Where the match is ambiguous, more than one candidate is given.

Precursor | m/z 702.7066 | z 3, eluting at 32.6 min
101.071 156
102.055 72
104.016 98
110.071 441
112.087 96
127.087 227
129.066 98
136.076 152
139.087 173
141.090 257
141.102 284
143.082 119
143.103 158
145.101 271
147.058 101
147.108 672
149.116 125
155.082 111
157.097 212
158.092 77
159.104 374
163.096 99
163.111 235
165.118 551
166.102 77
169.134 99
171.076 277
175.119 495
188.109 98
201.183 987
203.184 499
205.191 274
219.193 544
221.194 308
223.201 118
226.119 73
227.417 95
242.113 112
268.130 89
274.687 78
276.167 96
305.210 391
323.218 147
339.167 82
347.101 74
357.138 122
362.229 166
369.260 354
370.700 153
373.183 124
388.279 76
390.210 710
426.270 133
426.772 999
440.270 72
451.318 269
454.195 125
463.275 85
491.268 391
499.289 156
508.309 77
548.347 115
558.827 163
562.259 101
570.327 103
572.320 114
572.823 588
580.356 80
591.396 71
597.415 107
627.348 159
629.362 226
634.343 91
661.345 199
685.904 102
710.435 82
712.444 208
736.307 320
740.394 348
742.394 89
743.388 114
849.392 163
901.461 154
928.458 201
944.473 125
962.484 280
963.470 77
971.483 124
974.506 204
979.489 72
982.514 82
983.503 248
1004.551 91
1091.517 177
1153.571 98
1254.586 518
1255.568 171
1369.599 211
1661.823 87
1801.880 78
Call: [+304.2054]-K[+304.2054]DYELLC[+71.0371]GDNTR
Confidence: 0.90
Theoretical neutral mass: 2105.1037 Da
Precursor error: -2.7 ppm
Intensity explained: 30%
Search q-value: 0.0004
Neutral mass: 2105.098 Da
Order not shown by the fragments: G8-D9
Interpreted peaks: 102.055 -> immonium E, 112.087 -> immonium R-NH3, 136.076 -> immonium Y, 158.092 -> y1-NH3, 175.119 -> y1, 276.167 -> y2, 347.101 -> C[+71.0371]GD internal, 369.260 -> b1(2+), 373.183 -> y3-NH3, 390.210 -> y3, 426.772 -> b2(2+), 508.309 -> b3(2+), 562.259 -> y5, 572.823 -> b4(2+), 629.362 -> b5(2+), 685.904 -> b6(2+), 736.307 -> y6, 849.392 -> y7, 944.473 -> y8-H2O, 962.484 -> y8, 1091.517 -> y9, 1254.586 -> y10, 1369.599 -> y11

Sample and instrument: organism=Capra hircus. The proteins were cleaved with trypsin. Measurements were performed with Q Exactive HF as the instrument.